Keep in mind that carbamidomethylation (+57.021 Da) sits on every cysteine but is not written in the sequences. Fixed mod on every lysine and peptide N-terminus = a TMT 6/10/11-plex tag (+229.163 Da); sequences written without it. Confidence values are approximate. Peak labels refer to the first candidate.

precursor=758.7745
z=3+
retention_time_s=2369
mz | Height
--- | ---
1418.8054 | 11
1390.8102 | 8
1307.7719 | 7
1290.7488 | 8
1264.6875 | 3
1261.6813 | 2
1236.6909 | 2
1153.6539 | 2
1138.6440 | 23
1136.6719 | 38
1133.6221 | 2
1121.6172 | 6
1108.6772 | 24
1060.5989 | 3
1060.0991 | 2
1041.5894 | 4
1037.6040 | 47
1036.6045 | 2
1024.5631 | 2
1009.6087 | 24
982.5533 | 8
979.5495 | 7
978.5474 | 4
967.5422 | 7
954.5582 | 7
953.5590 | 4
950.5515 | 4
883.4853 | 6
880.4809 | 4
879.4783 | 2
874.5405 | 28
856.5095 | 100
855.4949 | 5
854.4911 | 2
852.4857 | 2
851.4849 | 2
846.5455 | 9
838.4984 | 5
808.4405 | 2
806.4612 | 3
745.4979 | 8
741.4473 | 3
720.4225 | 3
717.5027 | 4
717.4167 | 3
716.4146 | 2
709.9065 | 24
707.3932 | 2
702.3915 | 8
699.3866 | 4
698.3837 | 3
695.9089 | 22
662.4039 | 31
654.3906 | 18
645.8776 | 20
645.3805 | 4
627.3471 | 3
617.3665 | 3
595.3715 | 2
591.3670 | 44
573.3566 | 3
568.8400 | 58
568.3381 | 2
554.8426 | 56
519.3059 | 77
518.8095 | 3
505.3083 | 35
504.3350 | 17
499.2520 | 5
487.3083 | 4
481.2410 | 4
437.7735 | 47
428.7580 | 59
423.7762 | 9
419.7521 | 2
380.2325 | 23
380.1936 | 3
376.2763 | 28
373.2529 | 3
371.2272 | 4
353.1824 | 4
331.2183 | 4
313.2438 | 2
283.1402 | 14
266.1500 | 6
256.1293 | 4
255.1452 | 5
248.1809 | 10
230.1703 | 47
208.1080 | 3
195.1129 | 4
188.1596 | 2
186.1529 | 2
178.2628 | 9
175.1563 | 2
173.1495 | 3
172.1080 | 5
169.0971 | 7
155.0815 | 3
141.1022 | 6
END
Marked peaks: [(376.2763, "y1"), (504.3350, "y2"), (591.3670, "y3"), (662.4039, "y4"), (380.2325, "y5²⁺"), (856.5095, "y6"), (428.7580, "y6²⁺"), (1041.5894, "y8"), (1138.6440, "y9"), (331.2183, "b1"), (745.4979, "b3"), (373.2529, "b3²⁺"), (874.5405, "b4"), (437.7735, "b4²⁺"), (1037.6040, "b5"), (519.3059, "b5²⁺"), (1136.6719, "b6"), (568.8400, "b6²⁺"), (617.3665, "b7²⁺"), (1290.7488, "b8"), (645.8776, "b8²⁺"), (1418.8054, "b9"), (709.9065, "b9²⁺"), (487.3083, "y2-NH3"), (573.3566, "y3-H2O"), (645.3805, "y4-NH3"), (741.4473, "y5-H2O"), (371.2272, "y5-H2O²⁺"), (838.4984, "y6-H2O"), (419.7521, "y6-H2O²⁺"), (967.5422, "y7-NH3"), (1024.5631, "y8-NH3"), (1121.6172, "y9-NH3"), (717.5027, "a3"), (846.5455, "a4"), (1009.6087, "a5"), (1108.6772, "a6"), (1390.8102, "a9"), (141.1022, "internal PA-CO"), (155.0815, "internal PG"), (169.0971, "internal PA"), (195.1129, "internal PP"), (256.1293, "internal PAS"), (266.1500, "internal PPA"), (283.1402, "internal PGQ"), (353.1824, "internal PPAS"), (380.1936, "internal PGQP"), (481.2410, "internal PPASQ"), (707.3932, "internal GKEY"), (230.1703, "tag ion")]
Best candidate: TGKEYVPGQPPASQK - near certain, 99%
Chemical formula: C94[13C]12H171N22[15N]3O29
Theoretical neutral mass: 2273.2988 Da
Bond coverage: 13 of 14
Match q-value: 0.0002
Residues whose order the peaks leave open: G2-K3

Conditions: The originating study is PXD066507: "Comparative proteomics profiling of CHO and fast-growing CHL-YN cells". Sample from Cricetulus griseus. Recorded for this sample: tmt channels: CHO-K1-IgG cells, CHL-YN-IgG cells, lung tissue (triplicates); fraction: 12. The proteins had been digested by trypsin. MS/MS on Orbitrap Fusion Lumos, fragmentation by HCD.